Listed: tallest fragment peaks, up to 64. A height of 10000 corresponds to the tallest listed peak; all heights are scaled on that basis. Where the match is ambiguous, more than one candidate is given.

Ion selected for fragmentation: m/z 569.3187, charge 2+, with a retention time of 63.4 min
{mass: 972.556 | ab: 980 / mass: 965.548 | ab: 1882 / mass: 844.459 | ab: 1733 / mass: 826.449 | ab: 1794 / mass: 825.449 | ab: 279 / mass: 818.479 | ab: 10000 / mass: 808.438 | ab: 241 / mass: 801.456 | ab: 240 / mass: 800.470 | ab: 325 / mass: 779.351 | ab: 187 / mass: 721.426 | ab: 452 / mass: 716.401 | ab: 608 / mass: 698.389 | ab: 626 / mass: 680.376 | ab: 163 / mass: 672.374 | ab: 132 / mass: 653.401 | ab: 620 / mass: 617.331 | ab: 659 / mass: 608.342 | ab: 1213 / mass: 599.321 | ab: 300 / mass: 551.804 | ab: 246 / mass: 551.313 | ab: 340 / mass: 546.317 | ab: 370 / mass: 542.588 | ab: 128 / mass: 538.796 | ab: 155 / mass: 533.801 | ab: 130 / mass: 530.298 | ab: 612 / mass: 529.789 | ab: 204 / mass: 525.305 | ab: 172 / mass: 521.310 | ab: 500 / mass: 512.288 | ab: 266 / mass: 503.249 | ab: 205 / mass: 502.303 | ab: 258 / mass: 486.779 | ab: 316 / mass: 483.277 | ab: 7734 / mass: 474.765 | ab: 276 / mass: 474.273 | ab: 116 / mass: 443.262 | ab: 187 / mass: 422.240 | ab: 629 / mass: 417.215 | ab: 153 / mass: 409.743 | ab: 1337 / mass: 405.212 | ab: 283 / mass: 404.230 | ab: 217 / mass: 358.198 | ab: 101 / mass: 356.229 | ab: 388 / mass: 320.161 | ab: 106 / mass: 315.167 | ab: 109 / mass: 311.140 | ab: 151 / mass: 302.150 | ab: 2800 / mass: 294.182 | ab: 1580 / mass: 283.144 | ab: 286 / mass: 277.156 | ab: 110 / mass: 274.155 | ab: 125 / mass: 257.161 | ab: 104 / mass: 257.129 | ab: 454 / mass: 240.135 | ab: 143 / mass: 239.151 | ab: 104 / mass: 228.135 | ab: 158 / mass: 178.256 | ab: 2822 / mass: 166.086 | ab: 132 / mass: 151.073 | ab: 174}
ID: ATFPLSVQKF, high, 99%
Mods: none | Formula: C55H84N12O14 | Monoisotopic mass: 1136.6230 Da | Intensity explained: 85% | Cleavages seen: 9 of 9 | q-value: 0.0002 | From protein: Probable ATP-dependent RNA helicase DDX6 (DDX6, P26196) | Species: Homo sapiens | Order not shown by the fragments: none
Identified fragments: [(166.086, "y1"), (228.135, "int(VQ)"), (257.161, "int(QK)"), (277.156, "y2-NH3"), (294.182, "y2"), (302.150, "b3-H2O"), (315.167, "int(SVQ)"), (320.161, "b3"), (356.229, "int(VQK)"), (404.230, "y3-H2O"), (405.212, "y3-NH3"), (409.743, "y7^2"), (417.215, "b4"), (422.240, "y3"), (443.262, "int(SVQK)"), (474.273, "y8-H2O^2"), (474.765, "y8-NH3^2"), (483.277, "y8^2"), (486.779, "b9^2"), (502.303, "a5"), (512.288, "b5-H2O"), (521.310, "y4"), (525.305, "int(PLSVQ)"), (530.298, "b5"), (533.801, "y9^2"), (599.321, "b6-H2O"), (608.342, "y5"), (617.331, "b6"), (653.401, "int(PLSVQK)"), (698.389, "b7-H2O"), (716.401, "b7"), (721.426, "y6"), (800.470, "y7-H2O"), (801.456, "y7-NH3"), (818.479, "y7"), (826.449, "b8-H2O"), (844.459, "b8"), (965.548, "y8"), (972.556, "b9")]

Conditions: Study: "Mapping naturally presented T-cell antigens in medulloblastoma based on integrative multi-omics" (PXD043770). Biological source: Homo sapiens. Recorded for this sample: material: brain tumor tissue; clinical group: medulloblastoma; extract: HLA class I immunoprecipitation (W6/32). Digestion protocol: none (no protease). Spectra were recorded on Orbitrap Fusion Lumos using CID fragmentation.